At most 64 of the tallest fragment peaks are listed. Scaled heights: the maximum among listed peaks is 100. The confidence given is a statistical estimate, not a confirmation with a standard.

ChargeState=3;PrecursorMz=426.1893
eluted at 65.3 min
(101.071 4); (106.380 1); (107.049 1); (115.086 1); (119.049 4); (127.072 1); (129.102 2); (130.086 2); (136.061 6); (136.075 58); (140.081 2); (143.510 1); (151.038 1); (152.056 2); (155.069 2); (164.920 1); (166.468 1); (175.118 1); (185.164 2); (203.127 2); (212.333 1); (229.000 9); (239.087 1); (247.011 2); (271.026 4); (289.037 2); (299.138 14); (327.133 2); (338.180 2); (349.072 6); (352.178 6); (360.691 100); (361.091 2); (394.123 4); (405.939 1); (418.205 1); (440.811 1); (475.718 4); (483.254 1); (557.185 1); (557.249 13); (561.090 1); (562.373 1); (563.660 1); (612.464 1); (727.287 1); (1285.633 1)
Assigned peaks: 175.118 -> y1 +R, 338.180 -> y2 +Y, 360.691 -> y5(2+) +PRE, 418.205 -> y6(2+) +D, 475.718 -> y7(2+) +D, 557.249 -> y8(2+) +Y, 327.133 -> b2 +YY, 557.185 -> b4 +DD, 352.178 -> y5-NH3(2+), 299.138 -> a2, 394.123 -> YDD internal, 136.075 -> imm Y
Rank 1: YYDDPREYR - confident
Modifications: none
Cleavages seen: 6 of 8
Protein's organism: Homo sapiens
Precursor neutral mass: 1275.546 Da
Order not fixed by the main ion series: P5-E7

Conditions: The material is from Homo sapiens. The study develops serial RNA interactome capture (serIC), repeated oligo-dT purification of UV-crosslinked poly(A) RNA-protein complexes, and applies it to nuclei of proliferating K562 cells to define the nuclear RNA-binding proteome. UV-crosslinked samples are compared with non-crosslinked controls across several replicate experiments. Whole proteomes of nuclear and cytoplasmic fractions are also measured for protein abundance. enzyme=trypsin. Fragmentation | HCD.